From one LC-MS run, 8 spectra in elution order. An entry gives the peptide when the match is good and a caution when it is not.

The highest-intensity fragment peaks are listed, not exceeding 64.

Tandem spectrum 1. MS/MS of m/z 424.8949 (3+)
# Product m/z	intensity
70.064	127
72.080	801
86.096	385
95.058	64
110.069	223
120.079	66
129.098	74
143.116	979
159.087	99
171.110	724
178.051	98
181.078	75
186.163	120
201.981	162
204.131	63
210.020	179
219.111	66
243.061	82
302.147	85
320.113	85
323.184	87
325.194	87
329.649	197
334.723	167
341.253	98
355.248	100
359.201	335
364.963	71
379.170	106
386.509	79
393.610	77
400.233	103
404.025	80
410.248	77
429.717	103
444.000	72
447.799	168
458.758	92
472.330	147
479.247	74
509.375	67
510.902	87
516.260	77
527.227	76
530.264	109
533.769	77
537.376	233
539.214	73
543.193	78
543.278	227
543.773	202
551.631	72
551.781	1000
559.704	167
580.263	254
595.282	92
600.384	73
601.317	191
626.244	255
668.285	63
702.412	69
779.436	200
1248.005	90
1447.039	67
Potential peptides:
  AVAN(+0.98)HTTAAFIR | near certain
Calculated mass: 1271.6622 Da; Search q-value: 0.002; Observed mass: 1271.663 Da; Order not fixed by the main ion series: T7-R12
Ion assignments:
ion	m/z
y7	779.436
y8²⁺	458.758
y9²⁺	516.260
y10²⁺	551.781
y11²⁺	601.317
b2	171.110
b6	595.282
y10-NH3²⁺	543.278
a2	143.116
internal-AF	219.111
immonium V	72.080
immonium L/I	86.096
immonium H	110.069
immonium F	120.079

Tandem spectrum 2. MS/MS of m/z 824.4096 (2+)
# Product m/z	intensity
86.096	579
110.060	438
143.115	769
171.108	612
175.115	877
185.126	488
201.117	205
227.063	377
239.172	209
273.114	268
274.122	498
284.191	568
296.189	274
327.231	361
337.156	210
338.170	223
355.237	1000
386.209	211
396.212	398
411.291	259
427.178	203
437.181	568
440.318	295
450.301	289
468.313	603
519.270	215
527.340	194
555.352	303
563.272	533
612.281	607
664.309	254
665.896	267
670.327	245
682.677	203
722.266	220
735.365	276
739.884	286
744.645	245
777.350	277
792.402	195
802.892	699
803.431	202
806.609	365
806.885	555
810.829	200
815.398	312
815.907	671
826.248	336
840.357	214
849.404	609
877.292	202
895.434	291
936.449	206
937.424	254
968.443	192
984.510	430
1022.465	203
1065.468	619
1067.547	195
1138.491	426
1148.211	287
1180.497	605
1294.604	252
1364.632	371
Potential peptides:
  GILAIDESNATC(+57.02)GK(+43.01)R | very likely
Calculated mass: 1646.8046 Da; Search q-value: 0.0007; Observed mass: 1646.805 Da; Order not fixed by the main ion series: G1-L3, C12-R15
Ion assignments:
ion	m/z
y4	563.272
y5	664.309
y6	735.365
y7	849.404
y8	936.449
y9	1065.468
y10	1180.497
y12	1364.632
b3	284.191
b4	355.237
b5	468.313
b10	984.510
y3-NH3	386.209
b5-H2O	450.301
b11-H2O	1067.547
precursor-H2O²⁺	815.398
precursor-NH3²⁺	815.907
immonium L/I	86.096

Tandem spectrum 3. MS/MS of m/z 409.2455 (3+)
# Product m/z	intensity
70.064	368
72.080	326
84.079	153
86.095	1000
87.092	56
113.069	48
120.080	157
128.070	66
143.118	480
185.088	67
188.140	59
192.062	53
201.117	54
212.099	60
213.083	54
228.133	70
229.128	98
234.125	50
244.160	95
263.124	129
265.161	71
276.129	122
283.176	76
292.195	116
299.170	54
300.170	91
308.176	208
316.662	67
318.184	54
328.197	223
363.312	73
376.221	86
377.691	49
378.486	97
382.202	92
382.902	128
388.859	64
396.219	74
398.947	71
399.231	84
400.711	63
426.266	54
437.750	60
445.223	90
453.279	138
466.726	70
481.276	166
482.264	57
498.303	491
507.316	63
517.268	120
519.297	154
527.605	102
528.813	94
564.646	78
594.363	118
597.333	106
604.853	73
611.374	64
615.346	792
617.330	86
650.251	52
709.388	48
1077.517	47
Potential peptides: no confident match
Observed mass: 1224.715 Da

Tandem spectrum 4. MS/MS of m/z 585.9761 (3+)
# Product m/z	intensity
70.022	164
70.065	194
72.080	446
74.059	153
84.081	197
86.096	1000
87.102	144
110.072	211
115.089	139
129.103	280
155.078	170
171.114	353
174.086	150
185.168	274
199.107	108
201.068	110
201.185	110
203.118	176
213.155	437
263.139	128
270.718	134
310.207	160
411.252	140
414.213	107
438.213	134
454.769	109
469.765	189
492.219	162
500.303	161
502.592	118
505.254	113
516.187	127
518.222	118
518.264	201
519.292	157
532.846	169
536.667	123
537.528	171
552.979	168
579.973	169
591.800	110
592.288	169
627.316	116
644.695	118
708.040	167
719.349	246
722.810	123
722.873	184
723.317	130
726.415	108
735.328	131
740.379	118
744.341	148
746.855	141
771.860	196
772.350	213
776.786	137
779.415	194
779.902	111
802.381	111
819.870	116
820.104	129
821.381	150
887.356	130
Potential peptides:
  TPLVYLNHVVDGCVAR | toss-up
Observed mass: 1754.906 Da
Ion assignments:
ion	m/z
y5	505.254
y7	719.349
y11²⁺	591.800
y13²⁺	722.873
y14²⁺	779.415
b2	199.107
b9²⁺	519.292
a1	74.059
a2	171.114
precursor-H2O³⁺	579.973
immonium P	70.065
immonium V	72.080
immonium L/I	86.096
immonium H	110.072

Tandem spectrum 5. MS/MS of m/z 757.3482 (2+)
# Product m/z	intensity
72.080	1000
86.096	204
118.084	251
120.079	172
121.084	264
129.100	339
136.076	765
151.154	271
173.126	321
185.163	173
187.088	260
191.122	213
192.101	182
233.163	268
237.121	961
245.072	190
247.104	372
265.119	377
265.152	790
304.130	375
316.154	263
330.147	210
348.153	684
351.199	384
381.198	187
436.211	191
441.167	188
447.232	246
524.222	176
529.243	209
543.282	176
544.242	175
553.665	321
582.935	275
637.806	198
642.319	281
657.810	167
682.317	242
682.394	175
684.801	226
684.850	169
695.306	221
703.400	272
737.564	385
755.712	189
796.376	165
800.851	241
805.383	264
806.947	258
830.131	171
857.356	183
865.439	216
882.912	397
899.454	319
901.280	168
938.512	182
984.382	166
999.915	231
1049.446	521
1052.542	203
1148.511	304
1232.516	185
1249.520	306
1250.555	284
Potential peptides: unknown
Observed mass: 1512.682 Da

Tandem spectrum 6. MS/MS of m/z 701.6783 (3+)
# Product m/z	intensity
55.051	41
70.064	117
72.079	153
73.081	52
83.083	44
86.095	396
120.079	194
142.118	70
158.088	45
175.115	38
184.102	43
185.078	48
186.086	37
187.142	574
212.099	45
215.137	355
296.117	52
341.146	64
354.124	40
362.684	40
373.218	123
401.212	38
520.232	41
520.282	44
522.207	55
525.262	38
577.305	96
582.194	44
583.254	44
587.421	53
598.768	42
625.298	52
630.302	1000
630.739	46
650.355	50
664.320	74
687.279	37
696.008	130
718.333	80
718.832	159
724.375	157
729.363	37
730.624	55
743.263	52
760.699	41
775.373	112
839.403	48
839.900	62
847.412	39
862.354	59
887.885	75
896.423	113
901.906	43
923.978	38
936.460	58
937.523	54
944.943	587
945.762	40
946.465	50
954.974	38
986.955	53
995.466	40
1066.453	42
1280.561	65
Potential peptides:
  ITPNELAEADGFVFGFPTR plus a sodium ion in place of a proton (+21.982 Da), site not determined | very likely
Observed mass: 2102.013 Da
Ion assignments:
ion	m/z
y3	373.218
y4	520.282
y5	577.305
y6	724.375
y13²⁺	718.333
y15²⁺	839.403
y16²⁺	896.423
y17²⁺	944.943
y17³⁺	630.302
y18²⁺	995.466
b2	215.137
b12	1280.561
y18-NH3²⁺	986.955
b6-H2O	650.355
a2	187.142
precursor-NH3³⁺	696.008
internal-PNE	341.146
internal-PNELA	525.262
immonium P	70.064
immonium V	72.079
immonium L/I	86.095
immonium F	120.079
y15²⁺ 13C	839.900

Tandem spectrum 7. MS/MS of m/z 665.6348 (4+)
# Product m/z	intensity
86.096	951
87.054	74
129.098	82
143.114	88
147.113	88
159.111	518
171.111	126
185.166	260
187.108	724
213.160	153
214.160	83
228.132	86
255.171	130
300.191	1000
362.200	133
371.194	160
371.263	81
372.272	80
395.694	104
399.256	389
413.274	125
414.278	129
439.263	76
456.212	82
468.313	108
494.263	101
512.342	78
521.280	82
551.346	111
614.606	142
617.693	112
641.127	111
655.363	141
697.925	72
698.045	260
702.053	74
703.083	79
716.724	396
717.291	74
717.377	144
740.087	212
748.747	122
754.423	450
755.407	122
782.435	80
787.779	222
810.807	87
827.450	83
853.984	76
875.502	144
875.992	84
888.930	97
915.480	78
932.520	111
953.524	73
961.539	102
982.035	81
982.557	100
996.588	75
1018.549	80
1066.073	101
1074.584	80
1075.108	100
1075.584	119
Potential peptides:
  SVLVLGGAGGVGTHIIQLAK(+43.01)HVFGASK | long shot
Observed mass: 2658.510 Da
Ion assignments:
ion	m/z
y1	147.113
y4	362.200
y9²⁺	494.263
y16²⁺	875.502
y18²⁺	953.524
y19²⁺	982.035
y22²⁺	1074.584
y22³⁺	716.724
y23³⁺	754.423
b2	187.108
b3	300.191
b4	399.256
b5	512.342
y22-NH3²⁺	1066.073
b6-H2O	551.346
a2	159.111
a4	371.263
internal-LG	171.111
internal-VL-CO	185.166
internal-VL	213.160
internal-LGG	228.132
internal-IIQL	468.313
immonium L/I	86.096

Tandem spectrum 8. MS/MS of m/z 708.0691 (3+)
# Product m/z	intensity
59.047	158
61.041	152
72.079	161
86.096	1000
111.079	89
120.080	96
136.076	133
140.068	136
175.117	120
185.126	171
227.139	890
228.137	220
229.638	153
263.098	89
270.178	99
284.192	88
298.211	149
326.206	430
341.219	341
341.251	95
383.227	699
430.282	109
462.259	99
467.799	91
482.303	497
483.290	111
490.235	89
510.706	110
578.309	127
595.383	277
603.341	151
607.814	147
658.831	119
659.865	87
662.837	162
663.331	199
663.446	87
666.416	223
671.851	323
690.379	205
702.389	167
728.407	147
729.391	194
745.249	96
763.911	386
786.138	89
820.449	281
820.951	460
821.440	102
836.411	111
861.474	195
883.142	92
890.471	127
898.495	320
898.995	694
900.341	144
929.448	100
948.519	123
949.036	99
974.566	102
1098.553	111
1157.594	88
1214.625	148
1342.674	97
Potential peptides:
  (+43.01)-ALVGVLALQGSFNEHIAALR | toss-up
Observed mass: 2121.185 Da
Ion assignments:
ion	m/z
y1	175.117
y4	430.282
y8²⁺	462.259
y10	1157.594
y11	1214.625
y11²⁺	607.814
y12	1342.674
y12²⁺	671.851
y14²⁺	763.911
y15²⁺	820.449
y17²⁺	898.495
b2	228.137
b5	483.290
y12-H2O²⁺	662.837
y12-NH3²⁺	663.331
y16-NH3²⁺	861.474
precursor-NH3³⁺	702.389
internal-LAL	298.211
internal-GVLA	341.219
immonium V	72.079
immonium L/I	86.096
immonium F	120.080
y15²⁺ 13C	820.951

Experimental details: The sample comes from Morus alba. Peptides were produced with trypsin as the protease. Spectra were acquired by CID fragmentation; the instrument was 6550 iFunnel Q-TOF LC/MS.